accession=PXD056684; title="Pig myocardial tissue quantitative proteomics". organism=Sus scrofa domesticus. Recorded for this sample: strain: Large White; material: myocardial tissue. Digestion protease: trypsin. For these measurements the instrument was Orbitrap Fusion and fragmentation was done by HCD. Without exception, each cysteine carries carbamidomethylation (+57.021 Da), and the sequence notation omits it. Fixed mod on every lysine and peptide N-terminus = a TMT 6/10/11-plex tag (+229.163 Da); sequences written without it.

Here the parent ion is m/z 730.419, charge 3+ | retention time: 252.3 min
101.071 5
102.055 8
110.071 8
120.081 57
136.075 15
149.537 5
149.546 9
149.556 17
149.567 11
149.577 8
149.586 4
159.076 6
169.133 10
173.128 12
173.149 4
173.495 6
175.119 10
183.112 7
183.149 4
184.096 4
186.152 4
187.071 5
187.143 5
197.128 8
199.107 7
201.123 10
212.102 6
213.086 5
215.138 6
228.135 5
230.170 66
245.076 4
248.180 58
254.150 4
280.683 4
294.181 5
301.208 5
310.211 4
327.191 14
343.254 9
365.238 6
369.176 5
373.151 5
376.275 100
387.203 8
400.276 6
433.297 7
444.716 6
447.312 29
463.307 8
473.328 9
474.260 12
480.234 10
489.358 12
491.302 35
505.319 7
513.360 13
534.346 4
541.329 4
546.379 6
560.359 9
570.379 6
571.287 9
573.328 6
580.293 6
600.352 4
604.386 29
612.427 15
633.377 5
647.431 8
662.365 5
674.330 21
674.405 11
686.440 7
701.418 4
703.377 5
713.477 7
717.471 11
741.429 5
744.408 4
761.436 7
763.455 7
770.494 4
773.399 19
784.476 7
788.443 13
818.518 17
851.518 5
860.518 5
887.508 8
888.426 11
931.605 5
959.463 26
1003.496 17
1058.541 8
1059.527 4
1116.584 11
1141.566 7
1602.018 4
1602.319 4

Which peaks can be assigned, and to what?
376.275  y1
491.302  y2
604.386  y3
717.471  y4
818.518  y5
931.605  y6
674.330  b4
773.399  b5
888.426  b6
959.463  b7
1058.541  b8
294.181  y3-NH3++
1141.566  b9-H2O
101.071  imm Q
230.170  intact tag

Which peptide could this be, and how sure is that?
DNSQVN[Deamidated]AVTVLTLLDK 0.99

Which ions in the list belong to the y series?
y1, y2, y3, y4, y5 and y6.

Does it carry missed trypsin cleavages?
No site was missed.

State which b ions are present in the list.
b4, b5, b6, b7 and b8.